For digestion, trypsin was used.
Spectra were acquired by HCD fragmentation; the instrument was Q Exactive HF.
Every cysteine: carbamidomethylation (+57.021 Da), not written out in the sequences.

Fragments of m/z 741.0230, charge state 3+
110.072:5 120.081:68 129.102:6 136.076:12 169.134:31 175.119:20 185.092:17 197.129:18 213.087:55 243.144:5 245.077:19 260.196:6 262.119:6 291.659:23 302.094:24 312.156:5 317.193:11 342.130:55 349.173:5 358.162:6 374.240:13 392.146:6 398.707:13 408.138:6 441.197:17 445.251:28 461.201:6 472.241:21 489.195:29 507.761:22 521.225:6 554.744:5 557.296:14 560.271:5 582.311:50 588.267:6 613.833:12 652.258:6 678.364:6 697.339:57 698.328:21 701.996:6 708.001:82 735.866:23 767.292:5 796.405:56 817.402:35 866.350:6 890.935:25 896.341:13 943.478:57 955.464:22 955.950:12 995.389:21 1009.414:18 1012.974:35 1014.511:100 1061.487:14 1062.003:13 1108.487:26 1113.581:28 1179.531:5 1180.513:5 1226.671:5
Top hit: VPDEFYDELVAFVDHQAAR, 0.99
Modified residues: none
Chemical formula: C101H145N25O32
Error: -0.7 ppm
Backbone bonds with an ion: 17 of 18
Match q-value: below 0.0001
Protein: DNA-binding protein (BSQ49_06695, A0A3S6QQE9)
Species: Liquorilactobacillus hordei
Observed mass: 2220.047 Da
Order taken from the database: none
Annotated peaks:
* 110.072 = Imm-H
* 120.081 = Imm-F
* 136.076 = Imm-Y
* 169.134 = a2
* 175.119 = y1
* 185.092 = int PD-CO
* 197.129 = b2
* 213.087 = int PD
* 245.077 = int DE
* 291.659 = y5^2
* 312.156 = b3
* 317.193 = y3
* 342.130 = int PDE
* 349.173 = y6^2
* 358.162 = int DEL
* 392.146 = int DEF
* 398.707 = y7^2
* 408.138 = int YDE
* 441.197 = b4
* 445.251 = y4
* 472.241 = y8^2
* 489.195 = int PDEF
* 507.761 = y9^2
* 521.225 = int YDEL
* 557.296 = y10^2
* 560.271 = a5
* 582.311 = y5
* 588.267 = b5
* 613.833 = y11^2
* 652.258 = int PDEFY
* 678.364 = y12^2
* 697.339 = y6
* 708.001 = y18^3
* 735.866 = y13^2
* 767.292 = int PDEFYD
* 796.405 = y7
* 817.402 = y14^2
* 866.350 = b7
* 890.935 = y15^2
* 943.478 = y8
* 955.464 = y16^2
* 995.389 = b8
* 1012.974 = y17^2
* 1014.511 = y9
* 1061.487 = y18^2
* 1108.487 = b9
* 1113.581 = y10
* 1226.671 = y11